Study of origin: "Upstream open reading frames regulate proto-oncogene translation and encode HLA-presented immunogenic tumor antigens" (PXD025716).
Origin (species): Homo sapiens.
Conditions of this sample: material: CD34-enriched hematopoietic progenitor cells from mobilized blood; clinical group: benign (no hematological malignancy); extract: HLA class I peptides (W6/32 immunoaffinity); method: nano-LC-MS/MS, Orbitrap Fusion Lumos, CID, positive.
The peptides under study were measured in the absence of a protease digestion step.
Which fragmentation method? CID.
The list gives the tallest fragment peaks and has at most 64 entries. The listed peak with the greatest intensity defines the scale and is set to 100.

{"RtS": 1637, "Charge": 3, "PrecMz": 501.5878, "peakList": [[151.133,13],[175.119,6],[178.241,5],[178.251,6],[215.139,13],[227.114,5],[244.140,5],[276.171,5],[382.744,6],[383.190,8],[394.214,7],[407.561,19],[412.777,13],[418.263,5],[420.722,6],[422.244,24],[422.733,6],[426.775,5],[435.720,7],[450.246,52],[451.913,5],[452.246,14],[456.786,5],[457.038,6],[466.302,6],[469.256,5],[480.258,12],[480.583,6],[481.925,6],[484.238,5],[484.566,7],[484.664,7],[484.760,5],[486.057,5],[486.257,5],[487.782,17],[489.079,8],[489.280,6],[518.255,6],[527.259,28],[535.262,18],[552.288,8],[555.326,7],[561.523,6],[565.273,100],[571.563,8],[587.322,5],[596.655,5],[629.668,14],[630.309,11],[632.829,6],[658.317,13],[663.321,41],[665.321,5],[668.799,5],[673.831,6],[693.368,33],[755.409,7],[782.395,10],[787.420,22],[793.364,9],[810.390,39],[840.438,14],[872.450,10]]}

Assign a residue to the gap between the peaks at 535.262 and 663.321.
The observed gap, 128.059, agrees with the residue mass of glutamine (Q), 128.059.

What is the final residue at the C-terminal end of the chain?
It is arginine (R).

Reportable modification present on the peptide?
No, there is none to report.

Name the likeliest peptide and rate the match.
SRYQQFKDFQR
Probability correct: 0.99

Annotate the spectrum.
175.12 -> y1, 227.11 -> b2-NH3, 244.14 -> b2, 276.17 -> internal-FK, 420.72 -> y6++, 450.25 -> y3, 518.26 -> b8-H2O++, 527.26 -> b8++, 535.26 -> b4, 565.27 -> y4, 630.31 -> y9++, 663.32 -> b5, 693.37 -> y5, 782.40 -> a6, 793.36 -> b6-NH3, 810.39 -> b6, 840.44 -> y6

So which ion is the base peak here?
It is y4 at m/z 565.273: the last 4 residues (DFQR), charge 1+.

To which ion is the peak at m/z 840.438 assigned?
Peak at m/z 840.438, assigned y6: the last 6 residues (FKDFQR), charge 1+.

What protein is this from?
ATP-dependent RNA helicase DDX39A (DDX39A, O00148), residues 327 to 337; number of other genes with the same peptide: 1.